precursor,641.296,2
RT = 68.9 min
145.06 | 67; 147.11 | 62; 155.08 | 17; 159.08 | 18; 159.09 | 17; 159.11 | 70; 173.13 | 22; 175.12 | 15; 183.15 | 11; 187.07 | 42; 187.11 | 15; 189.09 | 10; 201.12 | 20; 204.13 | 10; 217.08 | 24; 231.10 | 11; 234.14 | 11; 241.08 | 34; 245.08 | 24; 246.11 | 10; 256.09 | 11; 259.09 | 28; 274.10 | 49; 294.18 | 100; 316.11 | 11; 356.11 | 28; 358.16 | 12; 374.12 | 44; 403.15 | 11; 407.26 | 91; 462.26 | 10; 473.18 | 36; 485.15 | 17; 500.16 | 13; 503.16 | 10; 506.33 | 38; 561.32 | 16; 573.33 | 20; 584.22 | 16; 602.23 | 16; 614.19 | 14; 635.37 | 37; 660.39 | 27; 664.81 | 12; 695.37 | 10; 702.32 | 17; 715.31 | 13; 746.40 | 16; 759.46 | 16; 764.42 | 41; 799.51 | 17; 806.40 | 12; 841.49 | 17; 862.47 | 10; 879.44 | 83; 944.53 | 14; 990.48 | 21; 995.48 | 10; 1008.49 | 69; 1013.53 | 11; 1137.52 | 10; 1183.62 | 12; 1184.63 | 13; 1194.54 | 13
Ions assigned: 294.18 [y2] | 407.26 [y3] | 879.44 [y7] | 1008.49 [y8] | 145.06 [b2] | 147.11 [y1] | 274.10 [b3] | 374.12 [internal EED] | 187.07 [internal GE] | 764.42 [y6] | 506.33 [y4] | 635.37 [y5] | 473.18 [internal DEEV] | 241.08 [internal EE-H2O] | 259.09 [internal EE] | 356.11 [internal EED-H2O] | 217.08 [internal ED-CO] | 245.08 [internal ED] | 990.48 [y8-H2O] | 159.08 [internal GE-CO] | 746.40 [y6-H2O] | 500.16 [b5-H2O] | 1194.54 [y10] | 358.16 [internal EEV] | 403.15 [b4] | 256.09 [b3-H2O] | 316.11 [internal GEE] | 231.10 [internal EE-CO] | 246.11 [a3] | 1137.52 [y9] | 503.16 [internal EEDE]
Proposed peptides:
1. SGEEDEEVLFK (confidence 99%)
Calculated mass: 1280.5772 Da; Share of listed intensity explained: 66%; Bonds covered: 10 of 10; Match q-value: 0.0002; Stretches of unproven order: none

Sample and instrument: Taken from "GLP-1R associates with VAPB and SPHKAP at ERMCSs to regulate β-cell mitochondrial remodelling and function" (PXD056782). The sample material stems from Rattus norvegicus. Conditions of this sample: material: beta cell line (insulinoma cells); extract: anti-FLAG co-immunoprecipitate, on-bead tryptic digest. The peptides come from proteins digested with trypsin. Instrument: Q Exactive, HCD.